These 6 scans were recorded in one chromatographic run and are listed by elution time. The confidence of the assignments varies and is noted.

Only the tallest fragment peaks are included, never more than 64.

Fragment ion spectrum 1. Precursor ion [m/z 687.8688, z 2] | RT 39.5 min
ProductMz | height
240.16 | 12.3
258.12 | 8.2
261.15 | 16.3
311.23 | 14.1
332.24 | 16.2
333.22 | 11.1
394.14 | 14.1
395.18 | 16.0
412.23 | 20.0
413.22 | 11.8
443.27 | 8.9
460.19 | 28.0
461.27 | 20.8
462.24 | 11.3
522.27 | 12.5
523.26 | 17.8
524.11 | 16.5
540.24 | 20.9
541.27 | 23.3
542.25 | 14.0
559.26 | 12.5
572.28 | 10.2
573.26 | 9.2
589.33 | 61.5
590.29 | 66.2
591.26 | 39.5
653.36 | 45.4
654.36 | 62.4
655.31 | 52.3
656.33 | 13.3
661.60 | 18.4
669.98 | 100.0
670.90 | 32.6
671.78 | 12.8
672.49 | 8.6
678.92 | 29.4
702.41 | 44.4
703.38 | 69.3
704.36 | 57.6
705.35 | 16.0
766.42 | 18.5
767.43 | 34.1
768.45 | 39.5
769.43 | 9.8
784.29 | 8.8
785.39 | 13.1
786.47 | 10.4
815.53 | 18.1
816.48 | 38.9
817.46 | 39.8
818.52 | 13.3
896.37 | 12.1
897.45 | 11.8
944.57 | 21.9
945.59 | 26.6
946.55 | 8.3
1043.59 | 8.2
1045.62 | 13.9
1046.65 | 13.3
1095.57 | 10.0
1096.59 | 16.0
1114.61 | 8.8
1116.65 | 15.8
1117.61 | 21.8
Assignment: EQATQ(+0.98)IIEQANK via the M+1 peak - medium, 70%; else EQATQIIEQ(+0.98)ANK via the M+1 peak - very low, 15%
Measured neutral mass: 1373.723 Da (M+1 peak)
Interpreted peaks (top candidate): 240.16 = b2-H2O; 258.12 = b2; 261.15 = y2; 311.23 = b3-H2O; 332.24 = y3; 412.23 = b4-H2O; 443.27 = y4-NH3; 460.19 = y4; 541.27 = b5-H2O; 559.26 = b5; 572.28 = y5-NH3; 589.33 = y5; 654.36 = b6-H2O; 672.49 = b6; 702.41 = y6; 767.43 = b7-H2O; 785.39 = b7; 815.53 = y7; 896.37 = b8-H2O; 944.57 = y8; 1045.62 = y9; 1095.57 = b10-H2O; 1096.59 = b10-NH3; 1116.65 = y10

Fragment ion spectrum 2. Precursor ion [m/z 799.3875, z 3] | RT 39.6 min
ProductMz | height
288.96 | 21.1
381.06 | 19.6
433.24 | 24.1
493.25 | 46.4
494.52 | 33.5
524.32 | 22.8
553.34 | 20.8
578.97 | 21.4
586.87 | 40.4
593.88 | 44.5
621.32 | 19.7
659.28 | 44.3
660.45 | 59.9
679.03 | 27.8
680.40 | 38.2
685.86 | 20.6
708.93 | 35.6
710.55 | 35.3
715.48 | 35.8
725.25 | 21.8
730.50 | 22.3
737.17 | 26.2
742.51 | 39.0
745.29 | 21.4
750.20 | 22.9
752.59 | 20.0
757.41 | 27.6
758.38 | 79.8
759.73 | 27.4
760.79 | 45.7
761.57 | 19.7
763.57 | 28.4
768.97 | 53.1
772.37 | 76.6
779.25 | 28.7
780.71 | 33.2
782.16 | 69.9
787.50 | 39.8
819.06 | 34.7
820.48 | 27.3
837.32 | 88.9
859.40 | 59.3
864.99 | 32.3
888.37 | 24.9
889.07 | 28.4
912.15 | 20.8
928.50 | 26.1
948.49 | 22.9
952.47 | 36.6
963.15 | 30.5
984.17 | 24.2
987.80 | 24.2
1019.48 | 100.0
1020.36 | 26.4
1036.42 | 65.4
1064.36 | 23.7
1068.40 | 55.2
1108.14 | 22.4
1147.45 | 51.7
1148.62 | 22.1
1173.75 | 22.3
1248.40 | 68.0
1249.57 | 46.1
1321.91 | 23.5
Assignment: YRLPEVTC(+57.02)KPDAQSAADC(+57.02)TGR via the M+1 peak - high, 99%
Modifications: carbamidomethylation on C8 and carbamidomethylation on C18
Formula: C98H159N31O35S2
Matched intensity: 36%
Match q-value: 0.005
Measured neutral mass: 2395.141 Da (M+1 peak)
Residues the ladder does not order: Y1-L3, P4-E5, P10-D11, A12-Q13, A15-D17, C18-R21
Interpreted peaks: 433.24 = b3; 493.25 = y4; 659.28 = b5; 680.40 = b11++; 750.20 = y7; 758.38 = b6; 768.97 = y14++; 837.32 = y8; 859.40 = b7; 1019.48 = b8; 1020.36 = b8 13C; 1036.42 = y10; 1147.45 = b9; 1148.62 = b9 13C; 1248.40 = y12; 1249.57 = y12 13C

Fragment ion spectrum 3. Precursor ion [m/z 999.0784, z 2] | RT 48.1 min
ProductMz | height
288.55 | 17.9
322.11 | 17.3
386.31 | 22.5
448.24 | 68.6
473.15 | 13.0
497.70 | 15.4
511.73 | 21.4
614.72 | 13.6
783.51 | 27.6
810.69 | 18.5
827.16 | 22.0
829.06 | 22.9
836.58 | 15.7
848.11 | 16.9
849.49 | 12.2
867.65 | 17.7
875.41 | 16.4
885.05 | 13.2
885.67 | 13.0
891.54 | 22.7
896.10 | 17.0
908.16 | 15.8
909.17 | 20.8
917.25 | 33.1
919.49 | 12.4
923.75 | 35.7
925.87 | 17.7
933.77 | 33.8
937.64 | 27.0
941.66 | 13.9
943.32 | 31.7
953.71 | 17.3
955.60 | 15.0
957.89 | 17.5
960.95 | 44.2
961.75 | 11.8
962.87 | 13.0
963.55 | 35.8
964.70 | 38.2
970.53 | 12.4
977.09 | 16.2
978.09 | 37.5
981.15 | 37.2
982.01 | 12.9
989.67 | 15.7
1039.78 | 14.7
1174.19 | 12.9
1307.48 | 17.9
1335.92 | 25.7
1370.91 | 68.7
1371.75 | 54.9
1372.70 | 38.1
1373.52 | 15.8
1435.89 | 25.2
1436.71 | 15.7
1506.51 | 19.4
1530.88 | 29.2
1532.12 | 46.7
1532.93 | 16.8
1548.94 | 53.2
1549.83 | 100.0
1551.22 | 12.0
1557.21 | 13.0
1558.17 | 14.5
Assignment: NPQTGKPISIEAAKIPGFK via the M+1 peak - high, 99%
Modifications: none
Formula: C91H150N24O26
Matched intensity: 30%
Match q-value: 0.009
Measured neutral mass: 1996.142 Da (M+1 peak)
Residues the ladder does not order: P2-Q3, T4-K6, P7-I8, E11-K14, P16-K19
Interpreted peaks: 322.11 = b3-H2O; 448.24 = y4; 829.06 = y16++; 836.58 = b8; 923.75 = b9; 941.66 = y18++; 960.95 = y9; 989.67 = precursor-H2O++; 1370.91 = y13; 1371.75 = y13 13C; 1435.89 = b14; 1436.71 = b14 13C; 1530.88 = b15-H2O; 1548.94 = b15

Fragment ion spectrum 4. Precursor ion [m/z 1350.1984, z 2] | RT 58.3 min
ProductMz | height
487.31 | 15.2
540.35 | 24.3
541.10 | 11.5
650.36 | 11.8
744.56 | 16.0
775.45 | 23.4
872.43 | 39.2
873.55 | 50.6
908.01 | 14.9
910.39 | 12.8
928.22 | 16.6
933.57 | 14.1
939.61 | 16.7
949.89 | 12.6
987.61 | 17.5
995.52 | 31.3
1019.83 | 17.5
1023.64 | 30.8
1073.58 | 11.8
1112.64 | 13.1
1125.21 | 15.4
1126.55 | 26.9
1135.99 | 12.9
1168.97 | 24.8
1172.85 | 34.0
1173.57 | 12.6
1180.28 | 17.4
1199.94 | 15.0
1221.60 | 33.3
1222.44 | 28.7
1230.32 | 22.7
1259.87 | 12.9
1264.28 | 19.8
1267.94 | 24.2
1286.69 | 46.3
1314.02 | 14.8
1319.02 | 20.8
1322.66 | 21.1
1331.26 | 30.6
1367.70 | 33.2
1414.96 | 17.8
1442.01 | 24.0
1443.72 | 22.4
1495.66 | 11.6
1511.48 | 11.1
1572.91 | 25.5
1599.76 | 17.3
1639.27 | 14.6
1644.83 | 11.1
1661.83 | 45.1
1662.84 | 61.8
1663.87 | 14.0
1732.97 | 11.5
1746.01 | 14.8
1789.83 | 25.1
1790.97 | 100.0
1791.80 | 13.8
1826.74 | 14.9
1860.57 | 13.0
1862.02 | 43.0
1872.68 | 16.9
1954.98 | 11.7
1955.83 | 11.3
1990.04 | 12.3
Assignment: GALIGAAVGGAAGAGYGYYADKQEAQLR via the M+1 peak - fairly high, 90%
Modifications: none
Formula: C119H184N34O38
Matched intensity: 26%
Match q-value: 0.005
Measured neutral mass: 2698.382 Da (M+1 peak)
Residues the ladder does not order: G1-I4, G5-V8, G9-A12, G15-Y18, Y19-A20, Q23-E24, A25-R28
Interpreted peaks: 487.31 = y4; 744.56 = y6; 872.43 = y7; 987.61 = y8; 1023.64 = y20++; 1172.85 = y24++; 1221.60 = y10; 1222.44 = y10 13C; 1367.70 = y11-NH3; 1644.83 = y14-NH3; 1661.83 = y14; 1732.97 = y15; 1789.83 = y16; 1826.74 = b21; 1954.98 = b22; 1955.83 = b22 13C

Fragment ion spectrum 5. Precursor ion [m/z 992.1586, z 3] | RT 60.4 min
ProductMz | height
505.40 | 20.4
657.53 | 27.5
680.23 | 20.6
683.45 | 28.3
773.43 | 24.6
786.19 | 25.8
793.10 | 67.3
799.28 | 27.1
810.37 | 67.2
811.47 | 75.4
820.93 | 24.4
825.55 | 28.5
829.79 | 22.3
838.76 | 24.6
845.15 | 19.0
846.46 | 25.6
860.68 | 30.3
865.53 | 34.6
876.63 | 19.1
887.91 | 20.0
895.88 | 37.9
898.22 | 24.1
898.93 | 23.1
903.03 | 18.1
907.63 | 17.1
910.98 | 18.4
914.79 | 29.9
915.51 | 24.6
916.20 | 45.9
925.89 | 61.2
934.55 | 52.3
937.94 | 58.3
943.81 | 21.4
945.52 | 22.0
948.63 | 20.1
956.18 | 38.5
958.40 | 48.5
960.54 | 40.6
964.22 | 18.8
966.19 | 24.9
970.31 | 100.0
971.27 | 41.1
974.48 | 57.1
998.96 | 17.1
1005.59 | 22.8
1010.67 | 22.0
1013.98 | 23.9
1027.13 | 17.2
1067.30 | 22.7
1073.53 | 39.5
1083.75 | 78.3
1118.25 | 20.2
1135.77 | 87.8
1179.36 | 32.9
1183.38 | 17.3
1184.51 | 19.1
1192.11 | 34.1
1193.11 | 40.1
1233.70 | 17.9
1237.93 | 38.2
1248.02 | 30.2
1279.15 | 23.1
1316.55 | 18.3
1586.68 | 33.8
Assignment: LSFDKLSSVFLSNTNHEEDQPC(+57.02)HLR via the M+1 peak - fairly high, 90%
Modifications: carbamidomethylation on C22
Formula: C128H197N37O43S
Matched intensity: 18%
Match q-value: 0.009
Measured neutral mass: 2973.454 Da (M+1 peak)
Residues the ladder does not order: L1-K5, S7-V9, N13-E17, E18-D19, Q20-R25
Interpreted peaks: 810.37 = y6; 825.55 = y13++; 907.63 = y7-H2O; 925.89 = y15++; 960.54 = b17++; 998.96 = y16++; 1135.77 = y19++; 1192.11 = y20++; 1237.93 = b11

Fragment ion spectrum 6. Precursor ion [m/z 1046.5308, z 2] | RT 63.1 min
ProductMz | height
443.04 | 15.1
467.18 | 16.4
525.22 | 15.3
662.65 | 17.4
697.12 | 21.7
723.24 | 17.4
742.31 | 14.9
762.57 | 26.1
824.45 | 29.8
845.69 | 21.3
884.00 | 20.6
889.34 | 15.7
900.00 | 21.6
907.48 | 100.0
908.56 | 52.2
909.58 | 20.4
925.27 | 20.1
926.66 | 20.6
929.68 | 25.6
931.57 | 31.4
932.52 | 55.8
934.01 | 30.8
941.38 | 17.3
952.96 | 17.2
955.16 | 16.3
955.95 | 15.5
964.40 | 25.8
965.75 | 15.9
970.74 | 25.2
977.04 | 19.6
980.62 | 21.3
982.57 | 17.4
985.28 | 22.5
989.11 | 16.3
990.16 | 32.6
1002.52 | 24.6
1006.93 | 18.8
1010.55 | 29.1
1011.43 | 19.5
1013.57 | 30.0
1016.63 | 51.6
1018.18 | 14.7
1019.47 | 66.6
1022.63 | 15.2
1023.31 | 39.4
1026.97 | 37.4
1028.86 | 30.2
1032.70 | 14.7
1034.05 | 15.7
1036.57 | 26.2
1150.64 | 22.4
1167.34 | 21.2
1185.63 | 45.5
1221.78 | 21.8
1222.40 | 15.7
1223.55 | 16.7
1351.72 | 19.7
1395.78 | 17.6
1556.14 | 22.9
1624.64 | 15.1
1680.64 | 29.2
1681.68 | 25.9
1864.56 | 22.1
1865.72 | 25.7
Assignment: ILALTDNEGQEPLTEYER via the M+1 peak - very low, 30%; else ILALTDN(+0.98)EGQEPLTEYER - very low, 20%; else ILALTDNEGQ(+0.98)EPLTEYER - very low, 15%
Deamidation and a 13C precursor both add about 1 Da.
Measured neutral mass: 2091.047 Da (M+1 peak)
Interpreted peaks (top candidate): 467.18 = y3; 697.12 = y5; 723.24 = b7-H2O; 907.48 = y7; 908.56 = y7 13C; 1019.47 = y8-NH3; 1036.57 = y8; 1221.78 = y10; 1624.64 = b15; 1680.64 = y14; 1681.68 = y14 13C

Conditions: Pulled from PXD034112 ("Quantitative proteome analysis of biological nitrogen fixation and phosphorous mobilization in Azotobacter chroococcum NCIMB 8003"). Conditions of this sample: organism: Azotobacter chroococcum; strain: NCIMB 8003; material: cells. Cleavage enzyme: trypsin. Tandem mass spectra were obtained on Orbitrap Fusion by means of CID fragmentation. Fragments were measured at unit resolution, so match them within 0.5 m/z.